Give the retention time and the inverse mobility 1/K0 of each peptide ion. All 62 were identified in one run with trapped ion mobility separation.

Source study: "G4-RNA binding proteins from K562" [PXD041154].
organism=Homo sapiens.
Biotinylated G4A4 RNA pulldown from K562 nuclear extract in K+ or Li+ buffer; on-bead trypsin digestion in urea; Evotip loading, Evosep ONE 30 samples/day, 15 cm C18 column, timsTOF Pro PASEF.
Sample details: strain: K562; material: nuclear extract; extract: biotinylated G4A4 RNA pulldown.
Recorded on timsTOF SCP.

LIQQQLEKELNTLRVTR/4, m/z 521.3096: 31.8 min, 1/K0 0.819
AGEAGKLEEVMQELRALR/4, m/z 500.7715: 37.8 min, 1/K0 0.790
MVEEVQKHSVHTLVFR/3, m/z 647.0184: 17.5 min, 1/K0 0.910
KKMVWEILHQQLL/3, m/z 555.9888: 31.7 min, 1/K0 0.768
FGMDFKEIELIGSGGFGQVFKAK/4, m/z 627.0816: 42.2 min, 1/K0 0.933
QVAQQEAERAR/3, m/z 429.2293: 7.4 min, 1/K0 0.724
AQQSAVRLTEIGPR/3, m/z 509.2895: 18.8 min, 1/K0 0.790
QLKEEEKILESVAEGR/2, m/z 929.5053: 27.0 min, 1/K0 1.175
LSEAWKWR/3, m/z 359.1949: 22.3 min, 1/K0 0.711
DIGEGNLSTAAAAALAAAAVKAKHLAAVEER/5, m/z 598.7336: 38.7 min, 1/K0 0.894
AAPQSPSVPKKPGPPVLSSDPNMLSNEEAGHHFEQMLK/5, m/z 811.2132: 26.5 min, 1/K0 1.042
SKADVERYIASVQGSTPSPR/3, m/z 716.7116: 23.6 min, 1/K0 0.903
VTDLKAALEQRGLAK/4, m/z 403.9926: 21.7 min, 1/K0 0.731
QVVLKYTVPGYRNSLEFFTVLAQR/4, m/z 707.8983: 39.6 min, 1/K0 0.938
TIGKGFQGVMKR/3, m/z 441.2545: 15.0 min, 1/K0 0.756
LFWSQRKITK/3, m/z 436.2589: 17.6 min, 1/K0 0.714
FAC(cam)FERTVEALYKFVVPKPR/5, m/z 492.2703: 41.6 min, 1/K0 0.809
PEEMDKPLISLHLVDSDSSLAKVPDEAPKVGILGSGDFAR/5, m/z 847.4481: 34.8 min, 1/K0 1.054
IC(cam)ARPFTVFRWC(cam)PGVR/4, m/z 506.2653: 29.5 min, 1/K0 0.841
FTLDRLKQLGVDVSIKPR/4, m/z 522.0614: 29.4 min, 1/K0 0.830
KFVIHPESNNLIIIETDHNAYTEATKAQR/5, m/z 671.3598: 25.4 min, 1/K0 0.947
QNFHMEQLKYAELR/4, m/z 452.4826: 22.9 min, 1/K0 0.788
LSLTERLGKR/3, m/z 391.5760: 15.5 min, 1/K0 0.707
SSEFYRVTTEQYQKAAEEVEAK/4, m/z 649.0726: 27.9 min, 1/K0 0.893
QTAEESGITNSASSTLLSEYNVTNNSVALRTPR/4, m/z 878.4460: 31.6 min, 1/K0 1.063
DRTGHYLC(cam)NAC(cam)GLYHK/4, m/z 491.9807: 16.2 min, 1/K0 0.805
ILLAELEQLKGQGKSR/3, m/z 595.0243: 26.0 min, 1/K0 0.854
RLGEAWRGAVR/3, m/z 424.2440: 15.0 min, 1/K0 0.742
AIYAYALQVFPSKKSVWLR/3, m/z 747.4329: 33.5 min, 1/K0 0.992
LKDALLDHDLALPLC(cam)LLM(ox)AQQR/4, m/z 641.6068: 40.0 min, 1/K0 0.934
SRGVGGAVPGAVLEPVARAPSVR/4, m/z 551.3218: 21.5 min, 1/K0 0.879
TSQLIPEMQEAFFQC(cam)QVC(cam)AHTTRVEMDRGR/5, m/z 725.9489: 33.0 min, 1/K0 0.933
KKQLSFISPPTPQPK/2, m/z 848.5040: 17.9 min, 1/K0 1.058
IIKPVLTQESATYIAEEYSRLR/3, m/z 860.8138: 33.4 min, 1/K0 1.099
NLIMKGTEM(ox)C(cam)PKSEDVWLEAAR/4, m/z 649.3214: 25.9 min, 1/K0 0.889
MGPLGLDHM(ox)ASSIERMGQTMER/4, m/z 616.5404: 27.2 min, 1/K0 0.910
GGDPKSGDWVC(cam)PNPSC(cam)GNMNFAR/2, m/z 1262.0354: 24.5 min, 1/K0 1.236
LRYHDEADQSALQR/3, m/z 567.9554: 12.7 min, 1/K0 0.834
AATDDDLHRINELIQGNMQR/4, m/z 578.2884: 32.1 min, 1/K0 0.813
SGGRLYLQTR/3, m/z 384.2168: 14.3 min, 1/K0 0.703
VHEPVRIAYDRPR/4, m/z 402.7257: 13.2 min, 1/K0 0.728
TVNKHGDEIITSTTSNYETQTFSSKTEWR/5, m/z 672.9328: 22.8 min, 1/K0 0.935
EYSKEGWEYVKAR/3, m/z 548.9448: 17.2 min, 1/K0 0.843
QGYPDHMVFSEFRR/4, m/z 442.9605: 23.8 min, 1/K0 0.755
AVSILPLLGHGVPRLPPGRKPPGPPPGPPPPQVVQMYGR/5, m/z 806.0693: 31.4 min, 1/K0 1.033
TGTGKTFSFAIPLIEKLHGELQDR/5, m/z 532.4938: 38.0 min, 1/K0 0.819
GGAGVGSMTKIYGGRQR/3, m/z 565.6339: 15.3 min, 1/K0 0.844
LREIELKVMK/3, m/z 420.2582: 18.4 min, 1/K0 0.746
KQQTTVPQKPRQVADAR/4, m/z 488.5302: 8.3 min, 1/K0 0.807
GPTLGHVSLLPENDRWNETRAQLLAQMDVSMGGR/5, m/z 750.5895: 35.8 min, 1/K0 0.959
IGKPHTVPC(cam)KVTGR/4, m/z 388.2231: 8.2 min, 1/K0 0.751
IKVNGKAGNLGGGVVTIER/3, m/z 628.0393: 18.2 min, 1/K0 0.847
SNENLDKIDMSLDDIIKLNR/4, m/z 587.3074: 36.6 min, 1/K0 0.857
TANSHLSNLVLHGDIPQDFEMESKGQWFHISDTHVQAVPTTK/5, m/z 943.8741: 32.2 min, 1/K0 1.113
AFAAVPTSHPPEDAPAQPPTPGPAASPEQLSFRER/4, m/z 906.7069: 24.5 min, 1/K0 1.072
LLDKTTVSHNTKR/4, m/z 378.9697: 7.5 min, 1/K0 0.696
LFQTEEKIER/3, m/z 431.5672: 16.2 min, 1/K0 0.754
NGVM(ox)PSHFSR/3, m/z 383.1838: 10.5 min, 1/K0 0.700
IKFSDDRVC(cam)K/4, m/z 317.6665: 13.1 min, 1/K0 0.658
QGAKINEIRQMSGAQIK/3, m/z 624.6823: 16.9 min, 1/K0 0.911
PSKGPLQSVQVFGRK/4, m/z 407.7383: 19.2 min, 1/K0 0.728
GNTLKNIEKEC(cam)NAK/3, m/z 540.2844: 11.9 min, 1/K0 0.814